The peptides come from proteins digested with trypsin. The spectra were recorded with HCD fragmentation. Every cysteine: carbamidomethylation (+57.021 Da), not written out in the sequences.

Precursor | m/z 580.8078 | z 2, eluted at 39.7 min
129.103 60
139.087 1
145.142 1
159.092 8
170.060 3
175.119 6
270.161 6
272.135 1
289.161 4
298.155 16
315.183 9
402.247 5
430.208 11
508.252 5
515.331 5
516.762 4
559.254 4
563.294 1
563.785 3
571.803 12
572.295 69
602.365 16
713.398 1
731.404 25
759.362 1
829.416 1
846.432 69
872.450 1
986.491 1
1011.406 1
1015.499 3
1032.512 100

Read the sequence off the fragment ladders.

Precursor (2+) at m/z 580.8078: neutral mass 1159.601 Da.

From the C-terminus, the y series, with water plus one proton (19.018) as its origin:
y1 175.119: +156.101 = R
y2 289.161: +114.042 = N
y3 402.247: +113.086 = L/I
y4 515.331: +113.084 = L/I
y5 602.365: +87.034 = S
y6 731.404: +129.039 = E
y7 846.432: +115.028 = D
y8 1032.512: +186.080 = W
What remains between the final y ion and the whole peptide (MH+)? 128.10 = K

From the N-terminus, the b series, with one proton (1.007) as its origin:
b2 315.183: +314.176 = perhaps K + W (order unknown)
b3 430.208: +115.025 = D
b4 559.254: +129.046 = E
b6 759.362: +200.108 = perhaps L/I + S, or T + V (order unknown)
b7 872.450: +113.088 = L/I
b8 986.491: +114.041 = N
Last b ion to whole peptide (MH+, less water): 156.11 = R

The peptide in the match is KWDESLLNR, at 1159.599 Da by calculation. Telling L from I takes more than these masses.

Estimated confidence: 99%
Fragment ions: imm W (159.09) | y_1 (175.12) | y_2-NH3 (272.14) | y_2 (289.16) | b_2-NH3 (298.16) | b_2 (315.18) | y_3 (402.25) | b_3 (430.21) | y_8-NH3²⁺ (508.25) | y_4 (515.33) | y_8²⁺ (516.76) | b_4 (559.25) | parent-H2O²⁺ (571.80) | parent-NH3²⁺ (572.30) | y_5 (602.37) | y_6-H2O (713.40) | y_6 (731.40) | b_6 (759.36) | y_7-NH3 (829.42) | y_7 (846.43) | b_7 (872.45) | b_8 (986.49) | y_8-NH3 (1015.50) | y_8 (1032.51)